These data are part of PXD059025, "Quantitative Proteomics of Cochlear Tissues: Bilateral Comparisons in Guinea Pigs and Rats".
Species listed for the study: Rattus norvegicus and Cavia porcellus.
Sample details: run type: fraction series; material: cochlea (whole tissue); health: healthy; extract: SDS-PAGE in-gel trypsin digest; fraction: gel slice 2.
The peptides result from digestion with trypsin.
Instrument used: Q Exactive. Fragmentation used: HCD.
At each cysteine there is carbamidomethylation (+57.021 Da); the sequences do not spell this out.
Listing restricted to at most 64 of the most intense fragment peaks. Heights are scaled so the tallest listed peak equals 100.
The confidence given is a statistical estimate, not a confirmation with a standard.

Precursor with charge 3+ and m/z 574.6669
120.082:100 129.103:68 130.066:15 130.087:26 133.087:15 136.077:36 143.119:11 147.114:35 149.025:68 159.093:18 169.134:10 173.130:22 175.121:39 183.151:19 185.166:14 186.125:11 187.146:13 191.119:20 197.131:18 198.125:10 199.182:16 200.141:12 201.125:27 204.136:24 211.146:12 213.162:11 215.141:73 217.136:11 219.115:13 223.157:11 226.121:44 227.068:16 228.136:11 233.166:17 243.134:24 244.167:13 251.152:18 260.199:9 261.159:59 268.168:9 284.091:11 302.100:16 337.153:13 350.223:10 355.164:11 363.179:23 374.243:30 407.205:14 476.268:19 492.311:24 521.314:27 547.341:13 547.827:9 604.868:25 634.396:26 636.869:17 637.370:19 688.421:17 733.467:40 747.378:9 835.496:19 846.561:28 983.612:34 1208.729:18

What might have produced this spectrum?
IEDGVPQHLVLFLGGK - very high

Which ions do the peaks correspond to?
147.114 y1 +K, 204.136 y2 +G, 261.159 y3 +G, 374.243 y4 +L, 521.314 y5 +F, 634.396 y6 +L, 733.467 y7 +V, 846.561 y8 +L, 983.612 y9 +H, 492.311 y9++, 1208.729 y11 +PQ, 604.868 y11++, 243.134 b2 +IE, 129.103 y1-H2O, 130.087 y1-NH3, 186.125 y2-H2O, 547.827 y10-NH3++, 215.141 a2, 169.134 int VP-CO, 185.166 int LV-CO, 197.131 int VP, 198.125 int PQ-CO, 213.162 int LV, 223.157 int HL-CO, 226.121 int PQ, 228.136 int LGG, 251.152 int HL, 284.091 int EDG-H2O, 302.100 int EDG, 350.223 int HLV, 363.179 int PQH, 476.268 int PQHL, 688.421 int PQHLVL, 120.082 immonium F